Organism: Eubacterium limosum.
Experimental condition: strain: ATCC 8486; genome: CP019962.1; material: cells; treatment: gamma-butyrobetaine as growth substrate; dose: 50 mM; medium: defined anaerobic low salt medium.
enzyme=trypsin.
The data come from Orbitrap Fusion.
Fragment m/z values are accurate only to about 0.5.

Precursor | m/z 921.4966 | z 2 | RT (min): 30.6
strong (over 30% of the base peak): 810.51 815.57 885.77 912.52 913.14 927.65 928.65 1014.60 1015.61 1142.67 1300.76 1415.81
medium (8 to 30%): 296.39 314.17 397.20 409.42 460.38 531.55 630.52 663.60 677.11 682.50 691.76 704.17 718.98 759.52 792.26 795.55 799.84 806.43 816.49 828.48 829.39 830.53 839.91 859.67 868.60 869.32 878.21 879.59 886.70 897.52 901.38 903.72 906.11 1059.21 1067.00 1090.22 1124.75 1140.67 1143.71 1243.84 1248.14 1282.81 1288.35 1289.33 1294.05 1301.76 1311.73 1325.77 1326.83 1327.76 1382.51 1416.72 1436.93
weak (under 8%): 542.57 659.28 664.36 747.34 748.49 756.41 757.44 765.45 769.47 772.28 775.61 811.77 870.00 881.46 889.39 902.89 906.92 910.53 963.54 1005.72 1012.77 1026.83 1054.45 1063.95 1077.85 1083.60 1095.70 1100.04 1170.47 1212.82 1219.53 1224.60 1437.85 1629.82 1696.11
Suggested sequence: LVTIDGTQSPAEVAEAIK - near certain, 99%
Modified residues: none | Molecular formula: C80H136N20O29 | Monoisotopic mass: 1840.9782 Da | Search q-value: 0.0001 | Protein match: Adenylate kinase (adk, A0AAC9QT25) | Order not shown by the fragments: L1-V2, E15-I17
Assigned peaks: 460.38 y4, 630.52 y6, 759.52 y7, 830.53 y8, 927.65 y9, 1014.60 y10, 1142.67 y11, 1243.84 y12, 1300.76 y13, 1415.81 y14, 1629.82 y16, 815.57 y16²⁺, 314.17 b3, 828.48 b8, 1012.77 b10, 1083.60 b11, 1212.82 b12, 1311.73 b13, 1696.11 b17, 910.53 y9-NH3, 296.39 b3-H2O, 409.42 b4-H2O, 682.50 b7-H2O, 810.51 b8-H2O, 897.52 b9-H2O, 912.52 parent-H2O²⁺, 829.39 b8+i, 1015.61 y10+i, 1143.71 y11+i, 1301.76 y13+i, 1416.72 y14+i